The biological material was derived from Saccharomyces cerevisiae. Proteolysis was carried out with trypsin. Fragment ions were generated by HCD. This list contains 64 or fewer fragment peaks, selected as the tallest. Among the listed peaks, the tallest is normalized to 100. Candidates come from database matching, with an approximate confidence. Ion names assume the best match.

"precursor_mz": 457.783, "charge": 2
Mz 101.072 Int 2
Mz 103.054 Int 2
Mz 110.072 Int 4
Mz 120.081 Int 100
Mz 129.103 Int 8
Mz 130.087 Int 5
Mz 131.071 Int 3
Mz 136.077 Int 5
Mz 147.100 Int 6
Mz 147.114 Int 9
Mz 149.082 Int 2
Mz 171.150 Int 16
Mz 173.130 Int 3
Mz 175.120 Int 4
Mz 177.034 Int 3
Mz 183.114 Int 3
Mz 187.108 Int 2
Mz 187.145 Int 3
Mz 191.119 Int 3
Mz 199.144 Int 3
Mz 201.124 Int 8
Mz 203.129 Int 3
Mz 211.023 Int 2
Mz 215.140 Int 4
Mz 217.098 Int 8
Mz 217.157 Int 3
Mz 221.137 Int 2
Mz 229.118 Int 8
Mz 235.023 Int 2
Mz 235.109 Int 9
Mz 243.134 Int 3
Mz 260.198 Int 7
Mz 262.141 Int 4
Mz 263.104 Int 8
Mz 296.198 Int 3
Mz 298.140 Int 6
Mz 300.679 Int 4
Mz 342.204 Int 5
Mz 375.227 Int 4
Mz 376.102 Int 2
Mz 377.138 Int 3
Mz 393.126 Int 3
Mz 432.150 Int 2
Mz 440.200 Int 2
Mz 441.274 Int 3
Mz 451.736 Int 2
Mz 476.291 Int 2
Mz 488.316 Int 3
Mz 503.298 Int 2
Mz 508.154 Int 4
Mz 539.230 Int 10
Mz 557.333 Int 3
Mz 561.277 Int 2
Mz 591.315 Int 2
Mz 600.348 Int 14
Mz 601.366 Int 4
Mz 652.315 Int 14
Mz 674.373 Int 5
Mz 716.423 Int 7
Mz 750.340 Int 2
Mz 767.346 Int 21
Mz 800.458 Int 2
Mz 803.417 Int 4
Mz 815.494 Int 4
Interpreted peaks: 129.103 y1-H2O; 130.087 y1-NH3; 147.114 y1; 171.150 a2; 199.144 b2; 262.141 y2; 375.227 y3; 488.316 y4; 716.423 y6; 815.494 y7
Putative peptide: VVDLLLDK
Probability correct: 0.90
Alternatives: none
Modifications: none | Elemental formula: C42H75N9O13 | Calculated monoisotopic mass: 913.5484 Da | Intensity explained: 16% | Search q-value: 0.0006 | Protein: Aminopeptidase 2, mitochondrial (APE2, P32454) | Location: 372-379 | Observed mass: 913.551 Da | Residues whose order the peaks leave open: D3-L4